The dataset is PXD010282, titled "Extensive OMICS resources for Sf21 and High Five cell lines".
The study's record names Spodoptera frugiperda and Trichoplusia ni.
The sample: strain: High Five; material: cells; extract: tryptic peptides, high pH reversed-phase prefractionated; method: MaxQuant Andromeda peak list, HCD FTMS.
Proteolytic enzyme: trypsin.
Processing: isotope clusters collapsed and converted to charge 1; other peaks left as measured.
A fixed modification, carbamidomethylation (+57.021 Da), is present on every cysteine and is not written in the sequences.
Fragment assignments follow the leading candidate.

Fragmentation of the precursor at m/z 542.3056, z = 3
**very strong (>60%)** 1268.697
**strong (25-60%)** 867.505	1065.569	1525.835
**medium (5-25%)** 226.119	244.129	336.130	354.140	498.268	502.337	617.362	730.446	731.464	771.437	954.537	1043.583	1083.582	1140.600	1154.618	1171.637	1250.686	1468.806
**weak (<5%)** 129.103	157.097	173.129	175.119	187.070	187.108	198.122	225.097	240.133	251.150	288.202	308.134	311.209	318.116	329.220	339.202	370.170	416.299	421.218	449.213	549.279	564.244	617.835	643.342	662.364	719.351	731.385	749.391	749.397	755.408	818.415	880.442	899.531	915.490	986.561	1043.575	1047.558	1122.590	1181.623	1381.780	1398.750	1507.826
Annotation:
416.299 y3
771.437 y6
899.531 y7
986.561 y8
1043.583 y9
1171.637 y10
1268.697 y11
1381.780 y12
1468.806 y13
1525.835 y14
157.097 b2
244.129 b3
1154.618 y10-NH3
1250.686 y11-H2O
1507.826 y14-H2O
226.119 b3-H2O
339.202 b4-H2O
731.385 b14-NH3^2
129.103 a2
370.170 internal PQGS
498.268 internal PQGSK
ID: VGSLPQGSKPEELRK (confidence 99%)
Modifications: none
Calculated monoisotopic mass: 1623.8944 Da
Error: +0.3 ppm
Share of listed intensity explained: 50%
Stretches of unproven order: P10-E12, L13-K15